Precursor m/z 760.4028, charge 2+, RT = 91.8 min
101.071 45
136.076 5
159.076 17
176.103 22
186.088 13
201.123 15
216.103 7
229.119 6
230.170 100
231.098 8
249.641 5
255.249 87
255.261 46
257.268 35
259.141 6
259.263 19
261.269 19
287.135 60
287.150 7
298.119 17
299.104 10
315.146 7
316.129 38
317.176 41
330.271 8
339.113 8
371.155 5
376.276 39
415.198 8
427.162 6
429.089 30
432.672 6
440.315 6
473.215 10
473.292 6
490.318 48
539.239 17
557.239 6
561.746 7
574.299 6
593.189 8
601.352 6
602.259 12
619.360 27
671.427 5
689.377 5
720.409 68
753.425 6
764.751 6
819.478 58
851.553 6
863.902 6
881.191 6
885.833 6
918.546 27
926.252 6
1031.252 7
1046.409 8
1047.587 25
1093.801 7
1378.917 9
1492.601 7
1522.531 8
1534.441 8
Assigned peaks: {"101.07": "Q immonium", "159.08": "b2", "230.17": "whole tag", "259.14": "a3", "287.14": "b3", "376.28": "y1", "415.20": "internal WEV", "473.22": "b4", "473.29": "y2-NH3", "490.32": "y2", "601.35": "y3-H2O", "602.26": "b5", "619.36": "y3", "720.41": "y4", "819.48": "y5", "918.55": "y6", "1047.59": "y7"}
First choice: TGQWEVVTENK[TMT6plex] (confident)
Theoretical neutral mass: 1518.7881 Da; Intensity explained: 47%; Backbone bonds with an ion: 9 of 10; Residues whose order the peaks leave open: T1-G2

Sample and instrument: The sample under study is from Cyprinodon variegatus. Sample details: run type: fraction series; material: liver; sex: male; TMT mix: 5 ethinyl estradiol 100 ng/L pools and 5 solvent control (DMSO) pools; time: 7 days exposure. The protease used was trypsin. The peptides were measured on LTQ Orbitrap Elite.